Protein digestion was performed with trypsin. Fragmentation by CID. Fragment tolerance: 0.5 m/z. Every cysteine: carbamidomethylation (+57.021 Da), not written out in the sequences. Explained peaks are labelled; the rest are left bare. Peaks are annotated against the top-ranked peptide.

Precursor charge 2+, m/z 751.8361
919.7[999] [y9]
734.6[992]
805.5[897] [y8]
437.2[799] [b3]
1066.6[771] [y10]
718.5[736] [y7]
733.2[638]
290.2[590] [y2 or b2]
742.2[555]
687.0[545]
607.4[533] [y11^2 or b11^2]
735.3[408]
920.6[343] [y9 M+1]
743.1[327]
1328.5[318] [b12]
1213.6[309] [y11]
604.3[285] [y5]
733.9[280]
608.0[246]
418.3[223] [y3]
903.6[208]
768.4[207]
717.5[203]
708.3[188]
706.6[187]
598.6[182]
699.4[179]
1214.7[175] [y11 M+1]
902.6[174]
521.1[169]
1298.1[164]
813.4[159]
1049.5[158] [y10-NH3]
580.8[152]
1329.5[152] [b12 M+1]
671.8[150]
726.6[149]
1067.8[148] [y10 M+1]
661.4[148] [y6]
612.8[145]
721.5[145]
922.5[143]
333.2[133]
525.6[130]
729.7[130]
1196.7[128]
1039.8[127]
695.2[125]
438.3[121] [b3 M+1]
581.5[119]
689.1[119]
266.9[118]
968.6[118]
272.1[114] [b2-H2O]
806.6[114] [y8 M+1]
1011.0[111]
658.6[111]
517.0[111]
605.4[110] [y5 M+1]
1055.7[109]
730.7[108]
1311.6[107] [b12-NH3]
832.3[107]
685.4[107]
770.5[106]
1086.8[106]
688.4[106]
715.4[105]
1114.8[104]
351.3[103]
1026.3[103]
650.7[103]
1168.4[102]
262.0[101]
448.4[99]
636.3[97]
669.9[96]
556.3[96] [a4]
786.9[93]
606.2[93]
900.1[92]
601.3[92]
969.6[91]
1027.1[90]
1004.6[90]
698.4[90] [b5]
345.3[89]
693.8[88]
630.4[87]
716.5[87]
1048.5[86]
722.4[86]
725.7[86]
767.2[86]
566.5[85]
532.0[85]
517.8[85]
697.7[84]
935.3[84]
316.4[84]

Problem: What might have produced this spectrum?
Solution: CEFFNSGGSVKDR
Confidence in the match: 99%

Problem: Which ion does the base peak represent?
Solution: The peak at m/z 919.7 is assigned to y9, which represents the last 9 residues (NSGGSVKDR), charge 1+.

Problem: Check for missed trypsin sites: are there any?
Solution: 1: after K11.